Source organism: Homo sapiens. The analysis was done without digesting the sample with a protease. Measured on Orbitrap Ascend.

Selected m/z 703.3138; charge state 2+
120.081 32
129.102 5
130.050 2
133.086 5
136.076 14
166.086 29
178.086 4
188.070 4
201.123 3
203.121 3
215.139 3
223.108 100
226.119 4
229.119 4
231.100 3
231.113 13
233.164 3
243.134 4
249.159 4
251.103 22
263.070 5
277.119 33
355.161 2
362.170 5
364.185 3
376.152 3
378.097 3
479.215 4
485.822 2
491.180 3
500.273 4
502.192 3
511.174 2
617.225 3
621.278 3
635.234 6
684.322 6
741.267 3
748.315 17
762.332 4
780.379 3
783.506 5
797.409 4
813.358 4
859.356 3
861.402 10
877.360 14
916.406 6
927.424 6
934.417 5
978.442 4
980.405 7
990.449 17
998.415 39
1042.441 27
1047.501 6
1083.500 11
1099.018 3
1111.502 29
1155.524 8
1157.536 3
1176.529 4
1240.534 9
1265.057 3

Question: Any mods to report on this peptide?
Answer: Yes. To report: oxidation on M5.

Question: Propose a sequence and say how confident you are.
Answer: SYIDM(ox)DKELEF, probability 99%

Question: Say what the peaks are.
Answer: y1 (166.086); y6 (780.379); y8 (1042.441); y9 (1155.524); b2 (251.103); b3 (364.185); b4 (479.215); b8 (998.415); b9 (1111.502); b10 (1240.534); y2-H2O (277.119); y8-CH4SO (978.442); b8-CH4SO (934.417); b8-H2O (980.405); b9-CH4SO (1047.501); a2 (223.108); a9 (1083.500); int. ID-CO (201.123); int. EL-CO (215.139); int. ID (229.119); int. EL (243.134); int. DM(ox) (263.070); int. IDM(ox) (376.152); int. DM(ox)D (378.097); int. IDM(ox)D (491.180); int. KELE (500.273); immonium F (120.081); immonium Y (136.076)

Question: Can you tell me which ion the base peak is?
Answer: Ion: a2. m/z: 223.108. Corresponds to the first 2 residues (SY), charge 1+, minus CO.